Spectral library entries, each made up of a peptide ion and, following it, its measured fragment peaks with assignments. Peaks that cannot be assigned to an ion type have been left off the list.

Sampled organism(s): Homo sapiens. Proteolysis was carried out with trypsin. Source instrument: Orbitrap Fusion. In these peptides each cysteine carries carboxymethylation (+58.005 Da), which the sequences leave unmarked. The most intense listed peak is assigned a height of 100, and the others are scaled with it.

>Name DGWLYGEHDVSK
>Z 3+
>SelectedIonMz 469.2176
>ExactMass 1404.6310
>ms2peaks
- 110.0713 14 (imm H)
- 129.1024 32 (y1-18)
- 130.0863 14 (y1-17)
- 136.0758 84 (imm Y)
- 145.0611 10 (a2)
- 147.1129 21 (y1)
- 159.0920 100 (imm W)
- 173.0557 6 (b2)
- 216.1138 6 (y4-17^2)
- 234.1458 14 (y2)
- 244.1090 7 (int GW)
- 253.0942 6 (int HD)
- 333.2143 8 (y3)
- 341.1257 7 (b3-18)
- 359.1362 10 (b3)
- 386.1879 14 (y7^2)
- 439.1612 14 (int GEHD)
- 448.2414 12 (y4)
- 524.2617 12 (y9^2)
- 585.3035 17 (y5)
- 692.3086 6 (b6)
- 771.3683 54 (y7)
- 934.4354 20 (y8)
Match confidence: 0.99